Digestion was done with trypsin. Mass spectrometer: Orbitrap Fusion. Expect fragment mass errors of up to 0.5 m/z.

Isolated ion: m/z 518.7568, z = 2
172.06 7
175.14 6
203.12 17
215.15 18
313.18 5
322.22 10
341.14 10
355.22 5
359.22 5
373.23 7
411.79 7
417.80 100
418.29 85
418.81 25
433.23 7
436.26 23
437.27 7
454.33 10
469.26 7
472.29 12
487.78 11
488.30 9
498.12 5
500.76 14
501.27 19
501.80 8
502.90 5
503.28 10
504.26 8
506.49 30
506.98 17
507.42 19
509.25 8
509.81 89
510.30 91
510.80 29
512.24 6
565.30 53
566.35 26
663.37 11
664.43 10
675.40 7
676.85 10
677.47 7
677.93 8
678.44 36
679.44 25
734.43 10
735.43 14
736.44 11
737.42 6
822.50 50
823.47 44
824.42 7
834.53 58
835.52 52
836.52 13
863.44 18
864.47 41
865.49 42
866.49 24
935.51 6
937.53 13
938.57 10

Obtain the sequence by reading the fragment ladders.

Precursor at m/z 518.7568 and 2+, hence neutral mass 1035.499 Da.

y ladder as read from the C-terminus, with water plus a proton (19.018) as the base:
y1 175.14: +156.12 = R
y2 322.22: +147.08 = F
y3 436.26: +114.04 = N
y4 565.30: +129.04 = E
y5 678.44: +113.14 = L/I
y7 822.50: +144.06 = maybe G + S; order not shown
y8 937.53: +115.03 = D
Gap from the last y ion to MH+: 98.98 = V

Starting from a proton (1.007), the b series reads from the N-terminus:
b2 215.15: +214.14 = maybe D + V, or L/I + T; order not shown
b4 359.22: +144.07 = maybe G + S; order not shown
b5 472.29: +113.07 = L/I

That gives VD<gap 144.07>LENFR; these steps do not settle the rest. L stands for leucine or isoleucine, which have the same mass.

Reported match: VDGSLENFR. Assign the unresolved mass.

GS weighs 144.053, for the gap of 144.07.
Whole peptide: calculated 1035.499 Da, measured 1035.499.

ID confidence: 99%
Ions assigned: y1 (175.14) | b2 (215.15) | y2 (322.22) | b4-H2O (341.14) | b4 (359.22) | y7++ (411.79) | y3-H2O (418.29) | y3 (436.26) | y3 iso1 (437.27) | b5-H2O (454.33) | y8++ (469.26) | b5 (472.29) | precursor-H2O++ (509.81) | y4 (565.30) | y4 iso1 (566.35) | y5 (678.44) | y7 (822.50) | y8 (937.53)